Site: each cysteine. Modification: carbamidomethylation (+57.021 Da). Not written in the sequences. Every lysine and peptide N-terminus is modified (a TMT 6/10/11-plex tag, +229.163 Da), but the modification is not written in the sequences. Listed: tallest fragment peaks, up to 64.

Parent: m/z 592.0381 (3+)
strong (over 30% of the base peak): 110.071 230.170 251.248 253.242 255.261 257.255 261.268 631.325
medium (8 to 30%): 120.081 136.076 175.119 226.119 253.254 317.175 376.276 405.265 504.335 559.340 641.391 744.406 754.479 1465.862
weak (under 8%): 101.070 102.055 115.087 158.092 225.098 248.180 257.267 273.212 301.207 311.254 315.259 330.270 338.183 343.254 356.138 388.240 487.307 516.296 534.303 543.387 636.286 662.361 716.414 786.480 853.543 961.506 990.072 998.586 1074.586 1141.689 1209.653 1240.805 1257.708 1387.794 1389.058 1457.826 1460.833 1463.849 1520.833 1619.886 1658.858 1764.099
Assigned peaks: 175.119 -> y1, 338.183 -> y2, 534.303 -> y4, 662.361 -> y5, 961.506 -> y8, 1074.586 -> y9, 343.254 -> b1, 1240.805 -> b7, 158.092 -> y1-NH3, 315.259 -> a1, 101.070 -> imm(Q), 102.055 -> imm(E), 136.076 -> imm(Y), 230.170 -> intact tag
First choice: IKLGLEQPVYR (prob. 0.90)
Precursor mass error: +0.4 ppm; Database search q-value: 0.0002; Protein: Fibronectin type-III domain-containing protein (MGAL_10B018343, A0A8B6G0F8); Protein positions: 1767-1777; Protein's organism: Mytilus galloprovincialis; Residues whose order the peaks leave open: G4-E6, P8-V9
Probable second peptide in the scan: ASQDIPQWSHMVLHQK [z=4] - 376.276 -> y1, 388.240 -> b2, 504.335 -> y2, 516.296 -> b3, 631.325 -> b4, 641.391 -> y3, 744.406 -> b5, 754.479 -> y4, 853.543 -> y5

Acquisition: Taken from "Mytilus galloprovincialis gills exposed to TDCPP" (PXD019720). Source species: Mytilus galloprovincialis. Sample conditions: run type: fraction series; material: gills; mixed conditions: control, solvent control (acetone) and TDCPP 10 µg/L at 7 and 28 days; extract: high pH reversed-phase peptide fraction; fraction: fraction 7. The protease here was trypsin. Instrument for these spectra: LTQ Orbitrap Elite.